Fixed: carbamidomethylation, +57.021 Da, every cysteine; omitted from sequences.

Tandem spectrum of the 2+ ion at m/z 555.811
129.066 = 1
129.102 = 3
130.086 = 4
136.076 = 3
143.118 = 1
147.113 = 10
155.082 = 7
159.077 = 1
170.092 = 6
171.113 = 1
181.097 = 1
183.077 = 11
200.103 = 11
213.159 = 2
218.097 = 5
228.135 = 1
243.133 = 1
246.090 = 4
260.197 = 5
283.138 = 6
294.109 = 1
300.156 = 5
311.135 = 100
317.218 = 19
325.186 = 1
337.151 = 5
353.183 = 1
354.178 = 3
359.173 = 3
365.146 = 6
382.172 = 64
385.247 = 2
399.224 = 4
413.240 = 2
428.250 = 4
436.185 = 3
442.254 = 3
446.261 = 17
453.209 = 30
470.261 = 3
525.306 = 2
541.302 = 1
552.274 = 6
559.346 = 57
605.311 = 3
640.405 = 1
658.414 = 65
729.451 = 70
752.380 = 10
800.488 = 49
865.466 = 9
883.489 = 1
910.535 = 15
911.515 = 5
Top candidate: (pyro)-QAQAAVLEGIK
Certainty: secure
Molecular formula: C49H83N13O16 | Calculated mass: 1109.6081 Da | Matched intensity: 90% | Bonds covered: 9 of 10 | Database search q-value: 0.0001 | From protein: Probable rRNA-processing protein EBP2 homolog (LOC113495264, A0A7E5VN60) | Neutral mass: 1109.607 Da | Residues whose order the peaks leave open: Q1-A2
Peak assignments: y1-H2O 129.10, y1-NH3 130.09, internal AV-CO 143.12, y1 147.11, a2 155.08, internal AV 171.11, b2 183.08, internal AQ 200.10, internal VL 213.16, internal LE 243.13, y2 260.20, a3 283.14, b3-NH3 294.11, internal LEG 300.16, b3 311.14, y3 317.22, a4 354.18, b4-NH3 365.15, b4 382.17, internal VLEG 399.22, internal AVLE 413.24, y4-H2O 428.25, b5-NH3 436.19, y4 446.26, b5 453.21, b6 552.27, y5 559.35, y6-H2O 640.41, y6 658.41, y7 729.45, y8 800.49, y9-H2O 910.54, y9-NH3 911.52

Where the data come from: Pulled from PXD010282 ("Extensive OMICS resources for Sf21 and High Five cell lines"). Species listed for the study: Spodoptera frugiperda and Trichoplusia ni. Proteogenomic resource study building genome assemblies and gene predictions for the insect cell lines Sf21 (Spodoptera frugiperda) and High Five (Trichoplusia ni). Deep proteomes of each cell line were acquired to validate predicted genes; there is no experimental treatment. Sample conditions: strain: High Five; material: cells; extract: tryptic peptides, high pH reversed-phase prefractionated; method: MaxQuant Andromeda peak list, HCD FTMS. The proteins had been digested by trypsin. Note that fragments of known charge are reported as if singly charged.